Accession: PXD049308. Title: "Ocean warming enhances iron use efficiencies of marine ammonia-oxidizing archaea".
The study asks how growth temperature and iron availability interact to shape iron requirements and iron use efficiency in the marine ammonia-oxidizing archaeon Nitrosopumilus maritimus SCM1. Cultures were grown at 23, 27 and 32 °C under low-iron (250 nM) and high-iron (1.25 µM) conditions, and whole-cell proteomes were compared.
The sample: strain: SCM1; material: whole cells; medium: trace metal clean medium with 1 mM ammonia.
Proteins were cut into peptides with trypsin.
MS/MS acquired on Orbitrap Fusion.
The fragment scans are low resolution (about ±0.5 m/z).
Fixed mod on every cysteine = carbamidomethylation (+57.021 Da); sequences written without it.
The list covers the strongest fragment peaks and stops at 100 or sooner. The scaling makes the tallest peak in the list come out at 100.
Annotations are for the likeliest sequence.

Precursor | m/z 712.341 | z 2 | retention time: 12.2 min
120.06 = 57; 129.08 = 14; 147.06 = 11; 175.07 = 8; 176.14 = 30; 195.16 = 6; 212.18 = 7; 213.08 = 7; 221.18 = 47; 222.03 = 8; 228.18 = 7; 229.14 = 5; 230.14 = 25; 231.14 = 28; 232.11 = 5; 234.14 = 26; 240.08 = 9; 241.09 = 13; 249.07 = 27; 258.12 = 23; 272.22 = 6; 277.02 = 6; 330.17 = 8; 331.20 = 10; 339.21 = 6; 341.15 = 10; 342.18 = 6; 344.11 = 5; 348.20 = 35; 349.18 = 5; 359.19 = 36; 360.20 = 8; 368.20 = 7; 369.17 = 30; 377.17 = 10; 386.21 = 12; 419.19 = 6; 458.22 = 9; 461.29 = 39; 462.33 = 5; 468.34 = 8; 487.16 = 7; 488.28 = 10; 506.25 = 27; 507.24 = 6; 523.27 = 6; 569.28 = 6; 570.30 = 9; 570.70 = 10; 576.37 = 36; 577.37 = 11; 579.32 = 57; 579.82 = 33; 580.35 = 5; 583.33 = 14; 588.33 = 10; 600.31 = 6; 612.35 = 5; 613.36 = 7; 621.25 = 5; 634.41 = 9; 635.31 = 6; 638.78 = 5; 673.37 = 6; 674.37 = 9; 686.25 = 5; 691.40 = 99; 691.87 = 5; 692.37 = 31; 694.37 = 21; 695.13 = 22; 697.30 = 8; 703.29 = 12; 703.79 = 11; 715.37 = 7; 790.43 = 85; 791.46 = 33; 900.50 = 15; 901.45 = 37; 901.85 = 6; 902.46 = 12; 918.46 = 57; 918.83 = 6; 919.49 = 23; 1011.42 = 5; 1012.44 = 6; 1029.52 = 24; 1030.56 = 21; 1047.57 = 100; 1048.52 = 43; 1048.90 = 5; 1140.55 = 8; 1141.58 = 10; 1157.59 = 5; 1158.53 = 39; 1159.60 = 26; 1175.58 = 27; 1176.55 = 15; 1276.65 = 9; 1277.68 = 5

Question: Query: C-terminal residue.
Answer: K, that is, lysine.

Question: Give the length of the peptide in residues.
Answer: The peptide is 12 residues long.

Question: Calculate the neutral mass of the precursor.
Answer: Evaluating 2 × (m/z − 1.00728) gives 1422.667 Da.

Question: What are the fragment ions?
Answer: y1 +K 147.06 | y2 +S 234.14 | y3 +N 348.20 | y4 +L 461.29 | y5 +D 576.37 | y6 +D 691.40 | y7 +V 790.43 | y8 +Q 918.46 | y9 +E 1047.57 | y10 +Q 1175.58 | y10^2 588.33 | y11 +T 1276.65 | y11^2 638.78 | b2 +FT 249.07 | b3 +Q 377.17 | b4 +E 506.25 | b5 +Q 634.41 | y1-H2O 129.08 | y3-H2O 330.17 | y3-NH3 331.20 | y6-H2O 673.37 | y6-NH3 674.37 | y8-H2O 900.50 | y8-NH3 901.45 | y9-H2O 1029.52 | y10-H2O 1157.59 | y10-NH3 1158.53 | b2-H2O 231.14 | b3-H2O 359.19 | b4-H2O 488.28 | b6-H2O 715.37 | a2 221.18 | p-H2O^2 703.29 | y4 iso1 462.33 | b4 iso1 507.24 | y5 iso1 577.37 | y7 iso1 791.46 | y9 iso1 1048.52 | y10-NH3 iso1 1159.60 | y10 iso1 1176.55

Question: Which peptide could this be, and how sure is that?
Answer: FTQEQVDDLNSK - 0.99

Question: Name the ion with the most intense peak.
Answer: m/z: 1047.57 | Ion: y9 | Description: the last 9 residues (EQVDDLNSK), charge 1+

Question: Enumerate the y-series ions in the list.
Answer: y1, y2, y3, y4, y5, y6, y7, y8, y9, y10 and y11.

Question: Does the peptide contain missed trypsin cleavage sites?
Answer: None were missed.

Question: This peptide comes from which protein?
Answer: Adenosine 5'-phosphosulfate reductase (Nmar_0049, A9A540), residues 4 to 15.